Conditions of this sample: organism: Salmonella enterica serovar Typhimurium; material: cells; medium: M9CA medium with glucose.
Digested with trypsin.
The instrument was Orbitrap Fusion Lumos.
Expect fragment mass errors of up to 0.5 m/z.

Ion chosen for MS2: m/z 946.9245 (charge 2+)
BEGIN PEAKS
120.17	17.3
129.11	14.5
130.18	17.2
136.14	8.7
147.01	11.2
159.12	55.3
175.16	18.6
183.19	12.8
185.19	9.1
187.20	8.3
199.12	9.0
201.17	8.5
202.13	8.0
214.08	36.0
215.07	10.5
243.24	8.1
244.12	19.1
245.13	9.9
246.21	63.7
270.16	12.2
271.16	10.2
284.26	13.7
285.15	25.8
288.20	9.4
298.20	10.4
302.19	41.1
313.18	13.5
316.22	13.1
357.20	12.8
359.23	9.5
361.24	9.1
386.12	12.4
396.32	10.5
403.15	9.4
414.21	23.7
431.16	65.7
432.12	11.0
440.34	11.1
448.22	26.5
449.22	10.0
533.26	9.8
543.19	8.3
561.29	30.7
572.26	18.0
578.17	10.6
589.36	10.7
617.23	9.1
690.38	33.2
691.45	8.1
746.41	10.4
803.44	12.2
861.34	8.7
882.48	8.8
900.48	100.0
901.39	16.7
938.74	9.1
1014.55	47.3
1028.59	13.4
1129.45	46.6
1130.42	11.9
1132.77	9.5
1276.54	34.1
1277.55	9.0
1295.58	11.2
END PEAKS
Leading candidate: WDEWFDNPIELSDAR
ID confidence: secure, 99%
Alternative assignments: nothing close
Chemical formula: C86H117N21O28
Mass error: -1.7 ppm
Share of listed intensity explained: 54%
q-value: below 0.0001
Neutral mass: 1891.834 Da
Annotated peaks:
120.17: imm F
175.16: y1
246.21: y2
302.19: b2
361.24: y3
403.15: a3
431.16: b3
432.12: b3 M+1
448.22: y4
449.22: y4 M+1
561.29: y5
617.23: b4
690.38: y6
691.45: y6 M+1
803.44: y7
861.34: b6-H2O
882.48: y8-H2O
900.48: y8
901.39: y8 M+1
1014.55: y9
1129.45: y10
1130.42: y10 M+1
1276.54: y11
1277.55: y11 M+1